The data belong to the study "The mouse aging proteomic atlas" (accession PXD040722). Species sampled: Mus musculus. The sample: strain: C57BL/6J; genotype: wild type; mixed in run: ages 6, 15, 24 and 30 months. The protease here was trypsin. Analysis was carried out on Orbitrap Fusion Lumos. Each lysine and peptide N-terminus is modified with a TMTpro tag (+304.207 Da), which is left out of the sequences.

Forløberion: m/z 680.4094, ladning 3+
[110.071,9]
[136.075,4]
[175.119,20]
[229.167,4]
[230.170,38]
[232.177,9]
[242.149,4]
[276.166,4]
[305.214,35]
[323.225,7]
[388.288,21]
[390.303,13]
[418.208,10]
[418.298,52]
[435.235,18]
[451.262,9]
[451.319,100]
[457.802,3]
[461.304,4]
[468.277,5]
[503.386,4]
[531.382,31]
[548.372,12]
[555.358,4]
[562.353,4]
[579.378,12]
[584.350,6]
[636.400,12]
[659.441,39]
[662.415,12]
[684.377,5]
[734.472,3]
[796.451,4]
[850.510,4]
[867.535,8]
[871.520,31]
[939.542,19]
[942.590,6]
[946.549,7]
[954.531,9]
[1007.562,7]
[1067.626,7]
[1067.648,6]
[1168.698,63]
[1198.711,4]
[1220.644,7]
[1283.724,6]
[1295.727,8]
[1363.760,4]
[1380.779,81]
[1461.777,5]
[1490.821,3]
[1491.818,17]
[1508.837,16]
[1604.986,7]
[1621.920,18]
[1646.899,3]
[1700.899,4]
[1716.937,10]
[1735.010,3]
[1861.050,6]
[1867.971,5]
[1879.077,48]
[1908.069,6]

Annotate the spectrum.
136.075 immonium Y; 175.119 y1; 242.149 int(IQ); 305.214 whole tag; 390.303 a1; 418.208 y3-17; 418.298 b1; 435.235 y3; 503.386 a2; 531.382 b2; 659.441 b3; 734.472 int(TSIK); 850.510 y4-17; 867.535 y4; 871.520 b5; 946.549 int(PDTSIK); 1067.648 y6; 1168.698 y7; 1283.724 y8; 1363.760 y9-17; 1380.779 y9; 1490.821 y10-18; 1491.818 y10-17; 1508.837 y10; 1604.986 b9; 1621.920 y11

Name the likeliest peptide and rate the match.
LIQPDTSIKPYR
Chance of being right: 0.99

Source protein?
Fibrinogen beta chain (Fgb, Q8K0E8), residues 246 to 257.

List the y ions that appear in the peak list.
y1, y3, y4, y6, y7, y8, y9, y10 and y11.

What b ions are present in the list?
b1, b2, b3, b5 and b9.